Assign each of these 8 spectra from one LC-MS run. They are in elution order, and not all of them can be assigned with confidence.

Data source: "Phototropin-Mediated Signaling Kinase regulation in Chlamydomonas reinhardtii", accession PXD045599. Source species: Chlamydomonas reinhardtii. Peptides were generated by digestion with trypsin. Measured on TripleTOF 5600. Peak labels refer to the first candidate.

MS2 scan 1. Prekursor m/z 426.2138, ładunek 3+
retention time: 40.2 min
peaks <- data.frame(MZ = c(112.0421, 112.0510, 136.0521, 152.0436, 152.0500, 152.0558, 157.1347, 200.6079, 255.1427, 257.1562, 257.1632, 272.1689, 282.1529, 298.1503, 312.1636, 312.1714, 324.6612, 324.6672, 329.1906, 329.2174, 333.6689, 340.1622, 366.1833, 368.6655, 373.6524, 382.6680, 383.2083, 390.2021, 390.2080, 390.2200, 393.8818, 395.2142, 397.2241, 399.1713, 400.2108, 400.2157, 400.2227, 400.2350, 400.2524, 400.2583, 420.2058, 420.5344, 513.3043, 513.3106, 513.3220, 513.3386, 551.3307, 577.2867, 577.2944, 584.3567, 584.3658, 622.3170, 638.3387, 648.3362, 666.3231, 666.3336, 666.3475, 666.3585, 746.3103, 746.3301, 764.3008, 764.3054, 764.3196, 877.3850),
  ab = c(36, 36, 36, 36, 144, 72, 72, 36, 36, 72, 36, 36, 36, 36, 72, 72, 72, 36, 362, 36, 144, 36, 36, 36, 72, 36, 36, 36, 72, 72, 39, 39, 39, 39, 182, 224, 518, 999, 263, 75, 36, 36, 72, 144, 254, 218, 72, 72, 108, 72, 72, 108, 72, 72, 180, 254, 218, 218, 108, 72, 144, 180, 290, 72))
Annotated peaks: y2 +PR (272.1689), y3 +G (329.1906), y4 +A (400.2350), y5 +I (513.3106), y5²⁺ (257.1632), y6 +A (584.3567), b8 (764.3054), b9 +I (877.3850), y2-NH3 (255.1427), y3-NH3 (312.1636), y4-NH3 (383.2083), b7-H3PO4²⁺ (298.1503), b8-H3PO4 (666.3336), b8-H2O (746.3103), b8-H3PO4²⁺ (333.6689), b8-H2O²⁺ (373.6524), b9-H3PO4²⁺ (390.2080), parent-H2O³⁺ (420.2058), parent-NH3³⁺ (420.5344)
Match: GGS[+79.9663]RPGTAIAGPR
Confidence: uncertain, 45%
Alternatives: GGSRPGT[+79.9663]AIAGPR (uncertain, 40%)
These differ only in where the modification sits.
Source protein: Uncharacterized protein (CHLRE_12g484900v5, A0A2K3D1R4)

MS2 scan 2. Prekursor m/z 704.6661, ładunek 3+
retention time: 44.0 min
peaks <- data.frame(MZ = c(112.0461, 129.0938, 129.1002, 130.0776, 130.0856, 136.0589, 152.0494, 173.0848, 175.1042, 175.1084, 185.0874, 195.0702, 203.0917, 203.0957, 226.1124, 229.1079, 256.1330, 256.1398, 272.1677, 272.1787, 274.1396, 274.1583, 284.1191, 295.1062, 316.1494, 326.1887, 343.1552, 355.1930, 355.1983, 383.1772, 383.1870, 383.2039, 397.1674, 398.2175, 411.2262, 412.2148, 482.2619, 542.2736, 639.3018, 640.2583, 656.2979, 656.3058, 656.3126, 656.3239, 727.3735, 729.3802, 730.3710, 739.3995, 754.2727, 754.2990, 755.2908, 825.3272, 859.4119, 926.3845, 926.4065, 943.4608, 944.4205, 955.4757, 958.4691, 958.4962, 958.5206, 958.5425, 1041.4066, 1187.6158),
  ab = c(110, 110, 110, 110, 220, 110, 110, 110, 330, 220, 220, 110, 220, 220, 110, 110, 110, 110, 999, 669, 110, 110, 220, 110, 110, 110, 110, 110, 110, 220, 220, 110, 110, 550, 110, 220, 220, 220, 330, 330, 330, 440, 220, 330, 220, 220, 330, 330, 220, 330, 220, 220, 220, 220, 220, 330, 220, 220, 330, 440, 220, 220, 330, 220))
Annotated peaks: y2 +PR (272.1677), y7 (754.2990), y8 +A (825.3272), y9 +T (926.3845), y10 +D (1041.4066), b3 +TTA (274.1396), b8 (730.3710), b9 +E (859.4119), b10 +V (958.4962), y4-H3PO4 (398.2175), y6-H3PO4 (542.2736), y7-H3PO4 (656.3126), b3-H2O (256.1330), b4-H2O (343.1552), b7-NH3 (656.3239), a2 (175.1084)
Match: TTASSKPGEVIDTANGSGS[+79.9663]PR
Confidence: secure, 98%
Bond coverage: 9 of 20
Source protein: Diacylglycerol kinase (CHLRE_07g325550v5, A0A2K3DJB5)
Order not fixed by the main ion series: T1-A3, S4-G8, N15-S19, P20-R21

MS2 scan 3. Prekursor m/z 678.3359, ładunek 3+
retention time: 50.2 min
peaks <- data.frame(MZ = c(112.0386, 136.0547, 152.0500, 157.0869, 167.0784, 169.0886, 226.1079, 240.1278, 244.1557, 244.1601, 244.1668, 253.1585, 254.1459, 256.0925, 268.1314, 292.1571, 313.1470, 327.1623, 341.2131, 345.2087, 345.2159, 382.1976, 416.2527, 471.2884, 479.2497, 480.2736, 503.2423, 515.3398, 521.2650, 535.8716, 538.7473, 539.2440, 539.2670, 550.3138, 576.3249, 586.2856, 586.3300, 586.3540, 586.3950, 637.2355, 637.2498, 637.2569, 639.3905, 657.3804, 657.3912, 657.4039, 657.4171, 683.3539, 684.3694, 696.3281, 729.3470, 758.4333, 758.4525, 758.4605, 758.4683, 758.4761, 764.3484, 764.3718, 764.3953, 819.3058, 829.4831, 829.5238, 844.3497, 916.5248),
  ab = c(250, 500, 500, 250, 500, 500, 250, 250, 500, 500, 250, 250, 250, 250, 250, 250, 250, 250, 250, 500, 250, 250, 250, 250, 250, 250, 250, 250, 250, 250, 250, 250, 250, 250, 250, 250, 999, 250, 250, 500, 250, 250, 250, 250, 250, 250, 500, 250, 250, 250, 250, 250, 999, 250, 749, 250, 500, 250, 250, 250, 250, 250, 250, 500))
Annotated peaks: y2 +PK (244.1668), y3 +T (345.2159), y4 +A (416.2527), y6 +AV (586.3540), y7 +A (657.3912), y8 +T (758.4333), y9 +A (829.4831), y10 +S (916.5248), y13²⁺ +PSA (586.3300), b1 +[-17.0265]-Q (112.0386), b3 +KS (327.1623), b5 +T[+79.9663]E (637.2355), y7-H2O (639.3905), b5-H3PO4 (539.2440), b7-H3PO4 (764.3484)
Match: [-17.0265]-QKST[+79.9663]EPQPSASATAAVATPK
Confidence: uncertain, 60%
Alternatives: [-17.0265]-QKS[+79.9663]TEPQPSASATAAVATPK (outside chance, 35%)
These differ only in where the modification sits.
Source protein: Gliding motility related CaM kinase (CHLRE_16g665364v5, Q6V8K6)

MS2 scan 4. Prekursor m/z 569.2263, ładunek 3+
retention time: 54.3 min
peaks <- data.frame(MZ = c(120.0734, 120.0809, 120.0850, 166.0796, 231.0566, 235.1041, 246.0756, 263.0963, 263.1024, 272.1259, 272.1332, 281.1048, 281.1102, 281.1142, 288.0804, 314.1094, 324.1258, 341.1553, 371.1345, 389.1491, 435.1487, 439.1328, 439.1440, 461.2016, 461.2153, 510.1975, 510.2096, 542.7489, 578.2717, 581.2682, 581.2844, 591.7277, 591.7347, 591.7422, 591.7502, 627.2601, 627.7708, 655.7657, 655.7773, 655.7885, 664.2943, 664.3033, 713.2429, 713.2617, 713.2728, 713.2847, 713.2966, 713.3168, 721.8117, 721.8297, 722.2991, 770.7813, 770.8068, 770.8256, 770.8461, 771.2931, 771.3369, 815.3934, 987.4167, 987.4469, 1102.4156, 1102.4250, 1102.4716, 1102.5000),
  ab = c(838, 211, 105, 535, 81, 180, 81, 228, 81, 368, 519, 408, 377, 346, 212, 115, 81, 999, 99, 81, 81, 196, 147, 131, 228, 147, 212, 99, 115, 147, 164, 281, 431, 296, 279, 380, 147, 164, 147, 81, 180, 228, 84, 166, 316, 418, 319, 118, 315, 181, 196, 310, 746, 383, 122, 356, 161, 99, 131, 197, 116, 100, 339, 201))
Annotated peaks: y2 +DF (281.1142), b2 +RD (272.1332), b3 +S[+79.9663] (439.1328), b8²⁺ (510.1975), b9²⁺ +Y (591.7347), b10²⁺ +A (627.2601), b11²⁺ +G (655.7657), b12²⁺ +D (713.2728), b13²⁺ +D (770.7813), y2-H2O (263.1024), y4-H2O (435.1487), b3-H3PO4 (341.1553), b6-H2O (771.3369), b8-H3PO4²⁺ (461.2153), b9-H3PO4²⁺ (542.7489), b10-H3PO4²⁺ (578.2717), b12-H3PO4²⁺ (664.2943), b13-H3PO4²⁺ (721.8117), internal-GDD (288.0804), internal-PPRDD (581.2682), F immonium (120.0809)
Match: RDS[+79.9663]PPRDDYAGDDF
Confidence: secure, 99%
Bond coverage: 8 of 13
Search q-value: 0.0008
Source protein: Uncharacterized protein (CHLRE_13g586916v5, A8HUN2)
Order not fixed by the main ion series: R1-D2, P4-D8

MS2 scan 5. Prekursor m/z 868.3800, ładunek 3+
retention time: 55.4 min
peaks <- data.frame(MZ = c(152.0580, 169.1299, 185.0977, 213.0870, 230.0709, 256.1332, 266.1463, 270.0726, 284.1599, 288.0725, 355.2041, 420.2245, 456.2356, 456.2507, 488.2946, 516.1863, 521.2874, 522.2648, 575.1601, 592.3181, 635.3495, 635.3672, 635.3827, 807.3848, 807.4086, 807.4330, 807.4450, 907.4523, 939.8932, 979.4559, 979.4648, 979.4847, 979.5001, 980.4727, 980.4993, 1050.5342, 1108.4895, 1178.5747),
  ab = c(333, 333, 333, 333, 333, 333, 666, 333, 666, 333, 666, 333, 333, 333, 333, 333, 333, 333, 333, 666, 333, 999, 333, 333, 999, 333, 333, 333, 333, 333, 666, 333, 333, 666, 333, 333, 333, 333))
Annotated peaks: y5 (488.2946), y6 +F (635.3672), y8 +GD (807.4086), y10 +GD (979.4559), y13 +GAA (1178.5747), b3 +SPV (284.1599), b4 +A (355.2041), b5 +T (456.2507), b3-H2O (266.1463)
Match: SPVATTAS[+79.9663]LDGDDDGAAGDGDFGAGKR
Confidence: uncertain, 60%
Alternatives: SPVATT[+79.9663]ASLDGDDDGAAGDGDFGAGKR (outside chance, 25%); something unlisted (outside chance, 15%)
These differ only in where the modification sits.
Source protein: AAA+ ATPase domain-containing protein (CHLRE_16g676850v5, A0A2K3CVB9)

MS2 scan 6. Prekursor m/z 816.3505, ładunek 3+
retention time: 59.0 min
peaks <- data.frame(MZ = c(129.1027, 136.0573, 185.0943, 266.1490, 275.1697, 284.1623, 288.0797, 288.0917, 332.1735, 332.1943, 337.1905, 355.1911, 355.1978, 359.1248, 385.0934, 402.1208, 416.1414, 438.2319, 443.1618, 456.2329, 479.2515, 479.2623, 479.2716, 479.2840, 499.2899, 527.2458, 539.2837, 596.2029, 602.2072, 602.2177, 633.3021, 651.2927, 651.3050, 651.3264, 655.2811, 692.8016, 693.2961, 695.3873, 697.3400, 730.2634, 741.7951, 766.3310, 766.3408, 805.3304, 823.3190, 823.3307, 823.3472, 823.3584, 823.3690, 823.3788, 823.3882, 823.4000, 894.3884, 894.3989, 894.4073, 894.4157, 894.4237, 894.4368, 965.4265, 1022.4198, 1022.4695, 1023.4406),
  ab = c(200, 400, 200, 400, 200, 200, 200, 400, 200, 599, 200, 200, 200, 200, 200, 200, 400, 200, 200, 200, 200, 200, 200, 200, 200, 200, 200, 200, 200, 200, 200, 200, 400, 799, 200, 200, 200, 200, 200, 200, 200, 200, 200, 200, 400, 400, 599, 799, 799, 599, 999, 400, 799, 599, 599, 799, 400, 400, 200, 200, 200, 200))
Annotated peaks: y3 +AGK (275.1697), y4 +G (332.1943), y5 +F (479.2623), y7 +GD (651.3050), y8 +D (766.3408), y9 +G (823.3584), y10 +A (894.3989), y11 +A (965.4265), y12 +G (1022.4695), b2 +SP (185.0943), b3 +V (284.1623), b4 +A (355.1978), b10 (1023.4406), y1-H2O (129.1027), y7-H2O (633.3021), b3-H2O (266.1490), b4-H2O (337.1905), b5-H2O (438.2319), b6-H2O (539.2837), b8-H3PO4 (697.3400)
Match: SPVATTAS[+79.9663]LDGDDDGAAGDGDFGAGK
Confidence: uncertain, 60%
Alternatives: SPVATT[+79.9663]ASLDGDDDGAAGDGDFGAGK (outside chance, 20%); SPVAT[+79.9663]TASLDGDDDGAAGDGDFGAGK (outside chance, 15%)
These differ only in where the modification sits.
Source protein: AAA+ ATPase domain-containing protein (CHLRE_16g676850v5, A0A2K3CVB9)

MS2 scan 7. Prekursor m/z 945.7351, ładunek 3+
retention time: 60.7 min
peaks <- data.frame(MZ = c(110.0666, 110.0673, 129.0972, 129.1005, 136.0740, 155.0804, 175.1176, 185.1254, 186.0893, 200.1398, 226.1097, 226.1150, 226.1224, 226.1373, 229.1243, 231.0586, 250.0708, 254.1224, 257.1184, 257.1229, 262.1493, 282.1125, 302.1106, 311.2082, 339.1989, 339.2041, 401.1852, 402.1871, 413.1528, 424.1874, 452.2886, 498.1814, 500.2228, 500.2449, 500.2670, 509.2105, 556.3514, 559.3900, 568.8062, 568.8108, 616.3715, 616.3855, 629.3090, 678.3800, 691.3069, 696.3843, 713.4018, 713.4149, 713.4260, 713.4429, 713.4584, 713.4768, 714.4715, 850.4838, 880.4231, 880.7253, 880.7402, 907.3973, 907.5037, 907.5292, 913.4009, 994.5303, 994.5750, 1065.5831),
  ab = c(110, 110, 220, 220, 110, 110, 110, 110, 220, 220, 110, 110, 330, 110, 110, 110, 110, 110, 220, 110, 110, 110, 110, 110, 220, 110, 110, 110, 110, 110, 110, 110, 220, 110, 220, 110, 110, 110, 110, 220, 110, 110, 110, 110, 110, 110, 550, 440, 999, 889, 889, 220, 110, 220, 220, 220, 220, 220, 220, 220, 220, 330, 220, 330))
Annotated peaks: y1 +R (175.1176), y2 +S (262.1493), y6 (616.3715), y7 +P (713.4260), y8 +H (850.4838), y9 +G (907.5037), y10 +S (994.5303), y11 +A (1065.5831), y12²⁺ +A (568.8108), b3 +GGA (186.0893), b4 +A (257.1229), b6 +KD (500.2449), internal-PGA (226.1150), internal-PGAL (339.1989), Y immonium (136.0740)
Match: GGAAKDDES[+79.9663]S[+79.9663]YVEDDAASGHPGALLSR
Confidence: outside chance, 35%
Alternatives: GGAAKDDESS[+79.9663]Y[+79.9663]VEDDAASGHPGALLSR (outside chance, 30%); GGAAKDDES[+79.9663]SY[+79.9663]VEDDAASGHPGALLSR (outside chance, 25%)
These differ only in where the modification sits.
Source protein: Uncharacterized protein (CHLRE_06g300550v5, A0A2K3DQY7)

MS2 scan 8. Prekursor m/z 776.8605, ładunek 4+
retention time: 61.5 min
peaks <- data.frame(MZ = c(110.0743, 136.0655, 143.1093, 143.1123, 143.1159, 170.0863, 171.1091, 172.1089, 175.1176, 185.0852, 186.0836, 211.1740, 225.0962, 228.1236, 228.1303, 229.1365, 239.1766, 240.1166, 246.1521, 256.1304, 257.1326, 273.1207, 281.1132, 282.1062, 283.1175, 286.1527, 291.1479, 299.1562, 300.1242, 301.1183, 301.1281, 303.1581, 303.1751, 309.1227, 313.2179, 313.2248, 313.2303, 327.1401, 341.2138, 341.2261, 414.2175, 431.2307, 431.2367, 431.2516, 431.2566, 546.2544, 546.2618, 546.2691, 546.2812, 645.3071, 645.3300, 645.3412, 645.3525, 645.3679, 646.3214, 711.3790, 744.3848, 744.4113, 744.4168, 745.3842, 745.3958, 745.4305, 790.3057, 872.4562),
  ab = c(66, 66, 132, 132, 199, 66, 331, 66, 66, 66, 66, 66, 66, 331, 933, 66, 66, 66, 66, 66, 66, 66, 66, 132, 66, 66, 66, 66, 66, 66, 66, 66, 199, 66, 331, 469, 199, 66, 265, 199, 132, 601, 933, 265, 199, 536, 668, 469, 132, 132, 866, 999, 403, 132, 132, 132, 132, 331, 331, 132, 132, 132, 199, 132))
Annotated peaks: y1 +R (175.1176), y2 +A (246.1521), y3 +G (303.1751), y4 +Q (431.2367), y5 +D (546.2618), y6 +V (645.3300), y7 +V (744.4113), y8 +Q (872.4562), b3 +AVG (228.1303), b4 +L (341.2138), b8 (711.3790), y3-NH3 (286.1527), y4-NH3 (414.2175), a2 (143.1159), a4 (313.2248), internal-SGQ (273.1207)
Match: AVGLPSDADM[+15.9949]GNS[+79.9663]EVGHNALGSGQVVDQGAR
Confidence: uncertain, 40%
Alternatives: AVGLPS[+79.9663]DADM[+15.9949]GNSEVGHNALGSGQVVDQGAR (outside chance, 30%); AVGLPSDADM[+15.9949]GNSEVGHNALGS[+79.9663]GQVVDQGAR (outside chance, 15%)
These differ only in where the modification sits.